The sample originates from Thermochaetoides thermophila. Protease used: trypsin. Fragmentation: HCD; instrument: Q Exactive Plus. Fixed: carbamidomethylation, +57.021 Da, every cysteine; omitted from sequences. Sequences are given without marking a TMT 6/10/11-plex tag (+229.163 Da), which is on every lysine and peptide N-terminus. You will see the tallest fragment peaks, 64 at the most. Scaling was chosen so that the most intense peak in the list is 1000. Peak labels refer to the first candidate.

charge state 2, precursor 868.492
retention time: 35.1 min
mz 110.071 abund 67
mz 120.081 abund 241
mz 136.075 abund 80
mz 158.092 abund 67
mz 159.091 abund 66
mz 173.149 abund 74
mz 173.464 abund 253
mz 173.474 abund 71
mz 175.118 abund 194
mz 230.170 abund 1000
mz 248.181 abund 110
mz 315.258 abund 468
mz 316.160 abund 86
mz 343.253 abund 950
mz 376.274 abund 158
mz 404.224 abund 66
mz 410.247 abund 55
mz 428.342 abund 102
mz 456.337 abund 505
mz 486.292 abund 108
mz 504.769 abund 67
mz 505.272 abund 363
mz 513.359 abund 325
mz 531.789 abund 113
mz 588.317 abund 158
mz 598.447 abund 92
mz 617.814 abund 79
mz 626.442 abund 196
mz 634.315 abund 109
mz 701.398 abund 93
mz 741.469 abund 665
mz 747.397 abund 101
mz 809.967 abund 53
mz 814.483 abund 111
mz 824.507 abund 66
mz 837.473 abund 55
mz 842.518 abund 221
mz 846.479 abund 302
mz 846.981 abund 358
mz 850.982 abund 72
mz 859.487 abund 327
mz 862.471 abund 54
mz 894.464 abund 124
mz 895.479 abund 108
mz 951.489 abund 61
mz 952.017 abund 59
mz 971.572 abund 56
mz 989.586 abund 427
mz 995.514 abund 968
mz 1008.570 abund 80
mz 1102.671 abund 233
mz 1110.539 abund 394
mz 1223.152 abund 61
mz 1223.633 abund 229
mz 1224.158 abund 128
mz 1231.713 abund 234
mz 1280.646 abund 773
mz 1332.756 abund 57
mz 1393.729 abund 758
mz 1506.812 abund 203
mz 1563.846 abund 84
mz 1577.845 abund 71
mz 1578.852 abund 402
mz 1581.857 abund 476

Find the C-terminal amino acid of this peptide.
The residue is arginine (R).

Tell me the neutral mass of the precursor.
1734.969 Da; that is (m/z − 1.00728) times 2.

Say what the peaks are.
y1 +R	175.118
y4 +ATG	404.224
y5 +T	505.272
y6 +E	634.315
y7 +I	747.397
y8 +F	894.464
y9 +T	995.514
y10 +D	1110.539
y11 +I	1223.633
y12 +G	1280.646
y13 +L	1393.729
b1 +L	343.253
b2 +L	456.337
b3 +G	513.359
b4 +I	626.442
b5 +D	741.469
b6 +T	842.518
b7 +F	989.586
b8 +I	1102.671
b9 +E	1231.713
b10 +T	1332.756
y1-NH3	158.092
y3-NH3	316.160
b6-H2O	824.507
b7-H2O	971.572
a1	315.258
a2	428.342
a4	598.447
parent-H2O^2	859.487
Imm-F	120.081
intact tag	230.170

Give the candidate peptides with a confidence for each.
  LLGIDTFIETATGR: confident

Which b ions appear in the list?
b1, b2, b3, b4, b5, b6, b7, b8, b9 and b10.

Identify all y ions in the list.
y1, y4, y5, y6, y7, y8, y9, y10, y11, y12 and y13.

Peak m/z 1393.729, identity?
Assignment for m/z 1393.729: y13, i.e. the last 13 residues (LGIDTFIETATGR), charge 1+.